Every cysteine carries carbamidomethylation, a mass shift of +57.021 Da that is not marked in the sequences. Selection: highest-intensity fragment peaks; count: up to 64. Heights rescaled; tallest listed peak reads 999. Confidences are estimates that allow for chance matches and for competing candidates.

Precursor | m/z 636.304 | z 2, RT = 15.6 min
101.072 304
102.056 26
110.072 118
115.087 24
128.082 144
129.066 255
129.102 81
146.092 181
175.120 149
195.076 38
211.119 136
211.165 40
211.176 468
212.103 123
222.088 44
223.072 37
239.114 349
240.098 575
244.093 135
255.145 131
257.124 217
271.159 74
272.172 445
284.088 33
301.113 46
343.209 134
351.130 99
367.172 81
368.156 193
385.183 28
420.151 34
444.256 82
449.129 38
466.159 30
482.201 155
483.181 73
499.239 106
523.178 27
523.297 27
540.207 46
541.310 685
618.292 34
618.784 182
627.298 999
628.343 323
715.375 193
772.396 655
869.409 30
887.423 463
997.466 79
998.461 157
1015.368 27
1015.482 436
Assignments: a1 101.072; y1 175.120; b2-H2O 239.114; b2-NH3 240.098; int. QD 244.093; y2-NH3 255.145; b2 257.124; y2 272.172; int. QDG 301.113; y3 343.209; b3-H2O 367.172; b3-NH3 368.156; b3 385.183; y4 444.256; b4-H2O 482.201; b4-NH3 483.181; y10-H2O(2+) 499.239; y5-H2O 523.297; b5-NH3 540.207; y5 541.310; precursor-H2O(2+) 627.298; y6 628.343; y7 715.375; y8 772.396; y9-H2O 869.409; y9 887.423; y10-H2O 997.466; y10-NH3 998.461; y10 1015.482
Possible sequences:
  QQQDGSSPTAPR - confident
Modified residues: none
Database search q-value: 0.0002
Measured neutral mass: 1270.593 Da
Stretches of unproven order: none

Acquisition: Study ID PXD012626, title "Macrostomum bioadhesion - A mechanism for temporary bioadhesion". The sample was prepared from Macrostomum lignano. Conditions of this sample: strain: DV1; material: tail tissue; extract: deglycosylated. Proteins were digested with trypsin. Peptides were fragmented with HCD and the spectra were recorded on Q Exactive.